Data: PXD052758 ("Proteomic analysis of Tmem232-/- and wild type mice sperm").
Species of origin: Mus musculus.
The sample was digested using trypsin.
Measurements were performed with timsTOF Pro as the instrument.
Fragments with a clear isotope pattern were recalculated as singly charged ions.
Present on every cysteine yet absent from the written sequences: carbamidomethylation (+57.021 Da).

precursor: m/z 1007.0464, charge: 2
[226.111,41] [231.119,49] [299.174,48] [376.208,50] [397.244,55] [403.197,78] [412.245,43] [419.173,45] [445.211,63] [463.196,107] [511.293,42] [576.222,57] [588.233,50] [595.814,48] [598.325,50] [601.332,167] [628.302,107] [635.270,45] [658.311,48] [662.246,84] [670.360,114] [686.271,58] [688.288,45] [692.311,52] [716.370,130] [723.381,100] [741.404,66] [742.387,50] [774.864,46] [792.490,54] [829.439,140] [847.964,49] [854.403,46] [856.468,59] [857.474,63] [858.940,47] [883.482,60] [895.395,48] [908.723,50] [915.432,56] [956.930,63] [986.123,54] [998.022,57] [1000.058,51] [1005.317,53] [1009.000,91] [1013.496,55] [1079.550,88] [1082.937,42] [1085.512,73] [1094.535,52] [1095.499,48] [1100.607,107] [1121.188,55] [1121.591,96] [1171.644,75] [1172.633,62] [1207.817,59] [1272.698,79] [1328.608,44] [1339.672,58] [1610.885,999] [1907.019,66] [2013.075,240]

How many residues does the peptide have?
A total of 20 residues.

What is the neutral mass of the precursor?
2012.078 Da. Working: subtract the proton mass 1.00728 from the m/z, then multiply by 2.

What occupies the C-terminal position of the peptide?
The residue is arginine (R).

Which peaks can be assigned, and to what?
231.119: b2, 403.197: b4, 601.332: y6, 628.302: b6, 716.370: y7, 723.381: b7-H2O, 741.404: b7, 829.439: y8, 847.964: y17-NH3++, 856.468: y17++, 883.482: y18-NH3++, 998.022: parent-H2O++, 1100.607: y11, 1171.644: y12, 1272.698: y13, 1610.885: y16, 2013.075: parent

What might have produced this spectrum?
{"MVATPQITAGTILDGVNVGR": 0.99}